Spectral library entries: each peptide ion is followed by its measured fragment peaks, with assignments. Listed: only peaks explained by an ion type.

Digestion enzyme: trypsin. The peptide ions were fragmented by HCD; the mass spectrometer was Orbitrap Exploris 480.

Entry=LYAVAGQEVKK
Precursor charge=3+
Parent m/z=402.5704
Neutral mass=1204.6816
mz=101.072 int=4 (imm. Q)
mz=129.067 int=3 (internal-AG)
mz=129.103 int=51 (y1-H2O)
mz=130.087 int=5 (y1-NH3)
mz=136.076 int=99 (imm. Y)
mz=143.119 int=67 (internal-AV-CO)
mz=147.113 int=11 (y1)
mz=171.114 int=28 (internal-AV)
mz=207.114 int=19 (internal-YA-CO)
mz=235.109 int=26 (internal-YA)
mz=242.151 int=3 (internal-AVA)
mz=249.161 int=56 (a2)
mz=257.126 int=3 (internal-AGQ)
mz=275.210 int=12 (y2)
mz=277.155 int=14 (b2)
mz=315.133 int=4 (internal-GQE)
mz=334.177 int=5 (internal-YAV)
mz=344.704 int=6 (y6(2+))
mz=348.195 int=5 (b3)
mz=374.278 int=7 (y3)
mz=380.223 int=23 (y7(2+))
mz=386.170 int=6 (internal-AGQE)
mz=429.758 int=19 (y8(2+))
mz=465.278 int=17 (y9(2+))
mz=503.321 int=9 (y4)
mz=546.805 int=3 (y10(2+))
mz=614.355 int=3 (y5-NH3)
mz=631.375 int=3 (y5)
mz=671.380 int=3 (y6-NH3)
mz=688.402 int=36 (y6)
mz=742.412 int=5 (y7-NH3)
mz=759.440 int=100 (y7)
mz=858.511 int=21 (y8)
mz=929.548 int=7 (y9)
Match confidence: secure, 99%

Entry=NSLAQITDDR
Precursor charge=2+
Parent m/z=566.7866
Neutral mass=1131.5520
mz=101.072 int=6 (imm. Q)
mz=173.130 int=6 (internal-SL-CO)
mz=174.088 int=25 (a2)
mz=175.120 int=27 (y1)
mz=184.073 int=8 (b2-H2O)
mz=200.104 int=5 (internal-AQ)
mz=201.125 int=4 (internal-SL)
mz=202.084 int=38 (b2)
mz=287.174 int=4 (a3)
mz=290.148 int=22 (y2)
mz=297.158 int=16 (b3-H2O)
mz=298.141 int=5 (b3-NH3)
mz=301.152 int=7 (y5-H2O(2+))
mz=315.168 int=29 (b3)
mz=386.205 int=10 (b4)
mz=405.176 int=6 (y3)
mz=506.221 int=30 (y4)
mz=557.779 int=4 (p-H2O(2+))
mz=619.308 int=37 (y5)
mz=710.380 int=4 (b7-H2O)
mz=729.357 int=7 (y6-H2O)
mz=730.343 int=10 (y6-NH3)
mz=747.368 int=40 (y6)
mz=801.373 int=4 (y7-NH3)
mz=818.404 int=100 (y7)
mz=931.485 int=38 (y8)
Match confidence: secure, 99%

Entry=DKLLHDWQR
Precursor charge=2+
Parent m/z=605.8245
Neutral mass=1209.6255
mz=101.072 int=7 (imm. Q)
mz=110.072 int=23 (imm. H)
mz=175.120 int=27 (y1)
mz=226.120 int=27 (b2-H2O)
mz=244.131 int=20 (b2)
mz=251.154 int=4 (internal-LH)
mz=339.204 int=18 (b3-H2O)
mz=357.216 int=22 (b3)
mz=371.177 int=17 (y5(2+))
mz=427.717 int=9 (y6(2+))
mz=470.298 int=10 (b4)
mz=484.259 int=17 (y7(2+))
mz=489.260 int=28 (y3)
mz=548.307 int=18 (y8(2+))
mz=597.309 int=18 (p-NH3(2+))
mz=722.387 int=7 (b6)
mz=741.348 int=100 (y5)
mz=854.429 int=82 (y6)
mz=967.521 int=35 (y7)
mz=1036.530 int=7 (b8)
Match confidence: secure, 99%

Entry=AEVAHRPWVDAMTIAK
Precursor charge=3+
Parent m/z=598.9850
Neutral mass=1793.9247
mz=102.056 int=29 (imm. E)
mz=104.054 int=31 (imm. M)
mz=110.073 int=48 (imm. H)
mz=129.103 int=100 (y1-H2O)
mz=130.087 int=25 (y1-NH3)
mz=147.114 int=49 (y1)
mz=159.093 int=19 (imm. W)
mz=173.094 int=53 (a2)
mz=201.088 int=73 (b2)
mz=201.125 int=19 (y2-NH3)
mz=218.152 int=25 (y2)
mz=300.158 int=21 (b3)
mz=581.292 int=28 (b10(2+))
mz=616.825 int=37 (b11(2+))
mz=644.348 int=17 (y11(2+))
mz=664.364 int=15 (b6)
mz=712.882 int=56 (y12(2+))
mz=723.855 int=21 (b13-H2O(2+))
mz=724.360 int=21 (b13-H2O(2+) 13C)
mz=748.401 int=69 (y13(2+))
mz=797.941 int=47 (y14(2+))
mz=862.459 int=15 (y15(2+))
Match confidence: secure, 99%